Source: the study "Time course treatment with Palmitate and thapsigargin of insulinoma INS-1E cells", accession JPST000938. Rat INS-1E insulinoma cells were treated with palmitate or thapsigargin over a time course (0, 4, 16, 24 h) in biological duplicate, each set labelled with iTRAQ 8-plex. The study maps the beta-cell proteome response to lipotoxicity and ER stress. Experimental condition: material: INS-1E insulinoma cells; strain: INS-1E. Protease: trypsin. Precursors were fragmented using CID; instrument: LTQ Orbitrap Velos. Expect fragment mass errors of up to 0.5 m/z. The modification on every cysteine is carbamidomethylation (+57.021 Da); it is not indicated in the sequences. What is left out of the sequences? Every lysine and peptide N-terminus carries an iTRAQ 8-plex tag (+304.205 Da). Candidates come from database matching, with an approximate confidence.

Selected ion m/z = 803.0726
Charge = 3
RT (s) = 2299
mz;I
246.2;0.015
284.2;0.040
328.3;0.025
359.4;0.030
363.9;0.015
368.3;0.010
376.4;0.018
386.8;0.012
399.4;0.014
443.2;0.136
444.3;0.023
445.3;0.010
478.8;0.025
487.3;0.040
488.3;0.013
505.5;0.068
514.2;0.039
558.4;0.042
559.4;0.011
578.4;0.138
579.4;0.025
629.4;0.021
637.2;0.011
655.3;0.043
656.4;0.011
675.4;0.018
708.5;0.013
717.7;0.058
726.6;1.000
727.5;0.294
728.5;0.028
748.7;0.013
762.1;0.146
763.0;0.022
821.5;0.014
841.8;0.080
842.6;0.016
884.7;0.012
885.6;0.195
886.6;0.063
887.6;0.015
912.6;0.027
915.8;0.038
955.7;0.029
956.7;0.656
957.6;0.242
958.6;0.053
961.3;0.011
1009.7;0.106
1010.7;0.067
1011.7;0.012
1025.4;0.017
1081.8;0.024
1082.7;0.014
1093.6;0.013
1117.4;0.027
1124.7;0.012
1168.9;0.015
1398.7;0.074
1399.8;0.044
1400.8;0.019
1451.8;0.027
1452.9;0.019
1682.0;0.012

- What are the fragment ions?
  359.4 (y3 +LAR), 487.3 (y4 +Q), 558.4 (y5 +A), 629.4 (y6 +A), 912.6 (y9 +DAP), 1009.7 (y10 +P), 505.5 (y10++), 1124.7 (y11 +D), 1451.8 (y14 +PDD), 762.1 (y15++ +A), 915.8 (y18++ +PPL), 578.4 (b3 +ASD), 675.4 (b4 +P), 885.6 (b6 +PL), 443.2 (b6++), 956.7 (b7 +A), 478.8 (b7++), 1398.7 (b11), 841.8 (b14++ +PDA), 1081.8 (b19++), 1117.4 (b20++ +A), 726.6 (y7 or y14++), 488.3 (y4 iso1), 559.4 (y5 iso1), 579.4 (b3 iso1), 886.6 (b6 iso1), 957.6 (b7 iso1), 1010.7 (y10 iso1), 1399.8 (b11 iso1), 1452.9 (y14 iso1)

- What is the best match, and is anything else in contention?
  #1 ASDPPLAPDDDPDAPAAQLAR (almost certain, 99%)

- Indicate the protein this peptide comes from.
  ProSAAS (Pcsk1n, Q9QXU9, Rattus norvegicus), residues 118 to 138.